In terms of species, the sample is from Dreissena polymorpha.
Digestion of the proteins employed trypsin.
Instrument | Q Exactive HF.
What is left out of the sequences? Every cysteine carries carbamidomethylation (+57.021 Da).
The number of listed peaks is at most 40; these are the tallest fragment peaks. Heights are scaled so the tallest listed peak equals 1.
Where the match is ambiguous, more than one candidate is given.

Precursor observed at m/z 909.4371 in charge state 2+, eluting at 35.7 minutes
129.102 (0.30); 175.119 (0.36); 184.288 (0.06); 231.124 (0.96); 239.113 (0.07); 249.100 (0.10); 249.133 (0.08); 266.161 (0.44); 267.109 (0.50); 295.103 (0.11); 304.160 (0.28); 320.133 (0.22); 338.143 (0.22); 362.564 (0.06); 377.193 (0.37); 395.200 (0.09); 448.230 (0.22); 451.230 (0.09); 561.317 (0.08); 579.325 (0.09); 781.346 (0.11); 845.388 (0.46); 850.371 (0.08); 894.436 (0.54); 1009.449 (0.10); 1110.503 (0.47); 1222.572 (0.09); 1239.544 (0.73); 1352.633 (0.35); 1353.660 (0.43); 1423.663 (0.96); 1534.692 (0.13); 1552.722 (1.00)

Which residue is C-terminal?
R = arginine.

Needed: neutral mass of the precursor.
1816.860 Da, calculated as (m/z − 1.00728) × 2.

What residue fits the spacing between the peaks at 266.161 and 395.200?
The spacing of 129.039 matches glutamate (E), whose residue mass is 129.043.

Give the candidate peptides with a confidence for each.
KHEAIETDINAYEER
Certainty: firm
Not ruled out: none found

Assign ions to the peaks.
y13 = 1552.72, y12 = 1423.66, y10 = 1239.54, y7 = 894.44, internal-HE = 267.11, y9 = 1110.50, y14 2+ = 845.39, b2 = 266.16, b3-H2O = 377.19, y1 = 175.12, y11 = 1352.63, y2 = 304.16, internal-HEA = 338.14, b4-H2O = 448.23, internal-HEA-H2O = 320.13, y13-H2O = 1534.69, y6 = 781.35, internal-HE-H2O = 249.10, y8 = 1009.45, b3 = 395.20, internal-HEAI = 451.23, b5 = 579.33, b2-NH3 = 249.13, b5-H2O = 561.32, internal-HE-CO = 239.11

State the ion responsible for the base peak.
m/z 1552.722 is assigned as y13, that is, the last 13 residues (EAIETDINAYEER), charge 1+.

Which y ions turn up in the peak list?
y1, y2, y6, y7, y8, y9, y10, y11, y12, y13 and y14.

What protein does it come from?
Uncharacterized protein (DPMN_099624, A0A9D4R7U4), residues 31 to 45.